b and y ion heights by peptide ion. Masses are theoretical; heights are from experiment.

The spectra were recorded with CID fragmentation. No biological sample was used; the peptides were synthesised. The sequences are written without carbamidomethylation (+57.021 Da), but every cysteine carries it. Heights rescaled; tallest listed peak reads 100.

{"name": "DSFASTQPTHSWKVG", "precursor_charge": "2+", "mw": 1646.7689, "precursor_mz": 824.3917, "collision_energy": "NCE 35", "moz": [303.203, 350.135, 421.172, 489.282, 508.204, 520.270, 570.793, 576.314, 609.251, 614.309, 649.828, 673.294, 713.373, 723.362, 737.310, 766.878, 786.876, 911.473, 935.411, 1039.532, 1072.469, 1140.580, 1159.501, 1227.612, 1298.649, 1345.581, 1473.676], "ab": [4, 5, 10, 4, 5, 1, 1, 9, 7, 6, 5, 3, 10, 9, 33, 14, 100, 49, 2, 3, 11, 9, 10, 13, 3, 28, 1], "annotation": ["y3", "b3", "b4", "y4", "b5", "y9²⁺", "y10²⁺", "y5", "b6", "y11²⁺", "y12²⁺", "b12²⁺", "y6", "y13²⁺", "b7", "y14²⁺", "b14²⁺", "y8", "b9", "y9", "b10", "y10", "b11", "y11", "y12", "b12", "b13"]}

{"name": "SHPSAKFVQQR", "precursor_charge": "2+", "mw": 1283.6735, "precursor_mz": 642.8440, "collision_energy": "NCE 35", "moz": [225.098, 409.183, 431.236, 480.220, 530.799, 599.328, 608.315, 677.373, 755.383, 805.468, 854.452, 876.505, 963.537, 1060.590, 1110.569], "ab": [18, 2, 3, 3, 100, 4, 4, 8, 1, 6, 2, 4, 2, 58, 2], "annotation": ["b2", "b4", "y3", "b5", "y9²⁺", "y10²⁺", "b6", "y5", "b7", "y6", "b8", "y7", "y8", "y9", "b10"]}

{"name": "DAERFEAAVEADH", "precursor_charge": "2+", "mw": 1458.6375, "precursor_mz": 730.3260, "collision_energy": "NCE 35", "moz": [271.104, 316.114, 342.141, 445.704, 471.183, 472.215, 494.722, 495.238, 559.759, 570.252, 572.773, 595.278, 619.283, 637.294, 641.289, 652.791, 672.813, 712.326, 748.326, 819.363, 841.369, 890.400, 988.437, 989.469, 1118.511, 1189.548, 1304.575], "ab": [13, 2, 15, 3, 21, 10, 2, 6, 3, 14, 11, 2, 5, 10, 15, 2, 79, 56, 18, 13, 4, 30, 7, 65, 45, 41, 100], "annotation": ["y2", "b3", "y3", "b8²⁺", "y4", "b4", "y9²⁺", "b9²⁺", "b10²⁺", "y5", "y10²⁺", "b11²⁺", "b5", "y11²⁺", "y6", "b12²⁺", "y12²⁺", "y7", "b6", "b7", "y8", "b8", "y9", "b9", "b10", "b11", "b12"]}

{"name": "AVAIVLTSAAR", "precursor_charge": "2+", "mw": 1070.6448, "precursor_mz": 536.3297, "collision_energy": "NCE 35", "moz": [171.113, 175.119, 242.150, 246.156, 253.140, 309.682, 317.193, 355.234, 359.216, 404.225, 415.758, 451.277, 454.302, 500.811, 505.273, 567.386, 618.357, 668.434, 717.425, 755.466, 826.503, 830.509, 897.540, 901.547], "ab": [11, 5, 25, 19, 5, 2, 39, 39, 4, 63, 4, 30, 54, 33, 100, 40, 72, 42, 98, 30, 23, 23, 7, 40], "annotation": ["b2", "y1", "b3", "y2", "y5²⁺", "y6²⁺", "y3", "b4", "y7²⁺", "y4", "y8²⁺", "y9²⁺", "b5", "y10²⁺", "y5", "b6", "y6", "b7", "y7", "b8", "b9", "y8", "b10", "y9"]}

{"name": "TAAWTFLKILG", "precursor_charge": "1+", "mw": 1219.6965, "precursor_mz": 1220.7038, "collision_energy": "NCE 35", "moz": [543.386, 678.325, 690.455, 791.503, 919.504, 977.582, 1032.588, 1145.672], "ab": [1, 4, 1, 14, 10, 1, 100, 90], "annotation": ["y5", "b6", "y6", "y7", "b8", "y8", "b9", "b10"]}

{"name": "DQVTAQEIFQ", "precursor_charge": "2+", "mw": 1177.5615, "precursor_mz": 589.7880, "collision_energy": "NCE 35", "moz": [244.093, 294.145, 343.161, 407.229, 444.209, 515.246, 536.271, 643.305, 664.330, 735.367, 772.347, 836.415, 885.431, 935.483, 1032.500], "ab": [10, 43, 14, 14, 16, 13, 100, 91, 25, 12, 22, 29, 57, 3, 39], "annotation": ["b2", "y2", "b3", "y3", "b4", "b5", "y4", "b6", "y5", "y6", "b7", "y7", "b8", "y8", "b9"]}

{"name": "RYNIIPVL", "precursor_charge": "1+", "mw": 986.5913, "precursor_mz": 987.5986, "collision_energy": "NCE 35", "moz": [320.172, 328.223, 434.215, 441.307, 547.299, 660.383, 757.436, 856.504], "ab": [12, 17, 22, 7, 49, 100, 14, 81], "annotation": ["b2", "y3", "b3", "y4", "b4", "b5", "b6", "b7"]}